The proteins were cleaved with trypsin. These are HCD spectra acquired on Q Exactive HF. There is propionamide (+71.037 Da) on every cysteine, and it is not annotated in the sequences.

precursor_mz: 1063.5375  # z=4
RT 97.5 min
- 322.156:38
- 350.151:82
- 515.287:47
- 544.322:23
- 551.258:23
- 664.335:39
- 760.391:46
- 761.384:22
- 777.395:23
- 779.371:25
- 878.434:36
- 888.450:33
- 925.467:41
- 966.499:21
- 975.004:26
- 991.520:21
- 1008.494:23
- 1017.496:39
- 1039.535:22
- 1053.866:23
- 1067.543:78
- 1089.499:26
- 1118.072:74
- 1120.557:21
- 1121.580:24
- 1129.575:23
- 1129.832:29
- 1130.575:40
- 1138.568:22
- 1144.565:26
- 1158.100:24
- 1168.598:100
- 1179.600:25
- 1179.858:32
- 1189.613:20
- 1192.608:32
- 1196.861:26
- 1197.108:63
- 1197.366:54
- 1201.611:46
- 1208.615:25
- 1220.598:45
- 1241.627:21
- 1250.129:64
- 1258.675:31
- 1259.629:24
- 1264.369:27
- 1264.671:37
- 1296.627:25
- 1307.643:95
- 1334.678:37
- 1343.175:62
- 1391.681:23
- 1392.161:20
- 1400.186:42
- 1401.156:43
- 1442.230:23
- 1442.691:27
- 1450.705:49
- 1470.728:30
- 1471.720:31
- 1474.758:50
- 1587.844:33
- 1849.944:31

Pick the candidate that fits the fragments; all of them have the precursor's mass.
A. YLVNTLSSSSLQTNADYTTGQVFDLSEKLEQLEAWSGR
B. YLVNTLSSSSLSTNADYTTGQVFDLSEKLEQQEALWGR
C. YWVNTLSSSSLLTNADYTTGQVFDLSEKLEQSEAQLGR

Option C. Match counts for b and y ions: 0 for A, 1 for B and 21 for C.

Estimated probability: 90%
Annotated peaks:
544.322	y5
760.391	y7 +SE
888.450	y8 +Q
1017.496	y9 +E
1130.575	y10 +L
1258.675	y11 +K
1474.758	y13 +SE
1587.844	y14 +L
1849.944	y16 +FD
925.467	y16(2+)
975.004	y17(2+) +V
1067.543	y19(2+) +GQ
1118.072	y20(2+) +T
1168.598	y21(2+) +T
1250.129	y22(2+) +Y
1307.643	y23(2+) +D
1343.175	y24(2+) +A
1400.186	y25(2+) +N
1450.705	y26(2+) +T
350.151	b2 +YW
777.395	b6
966.499	y17-17(2+)
1391.681	y25-17(2+)
1220.598	b11-18
1334.678	b12-17
322.156	a2